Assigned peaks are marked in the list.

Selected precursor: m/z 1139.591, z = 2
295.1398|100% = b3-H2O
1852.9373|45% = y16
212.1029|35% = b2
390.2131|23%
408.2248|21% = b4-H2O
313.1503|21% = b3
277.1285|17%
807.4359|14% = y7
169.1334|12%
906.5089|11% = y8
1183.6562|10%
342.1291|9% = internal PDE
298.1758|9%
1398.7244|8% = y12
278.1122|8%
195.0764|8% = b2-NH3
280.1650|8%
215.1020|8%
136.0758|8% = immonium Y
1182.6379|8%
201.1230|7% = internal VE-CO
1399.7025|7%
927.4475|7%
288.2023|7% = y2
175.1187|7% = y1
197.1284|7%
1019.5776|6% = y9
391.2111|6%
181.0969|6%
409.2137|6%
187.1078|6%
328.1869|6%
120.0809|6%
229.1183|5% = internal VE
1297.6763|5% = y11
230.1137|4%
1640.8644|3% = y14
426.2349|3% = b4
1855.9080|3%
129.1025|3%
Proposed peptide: NPTIPDELTDYIVGAYVELR, 90%
Monoisotopic mass: 2277.1529 Da
From protein: DNA replication licensing factor Mcm7 (Mcm7, Q9XYU0)
Species: Drosophila melanogaster

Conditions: Biological source: Drosophila melanogaster. The digest was prepared with trypsin. Measured on Q Exactive (HCD).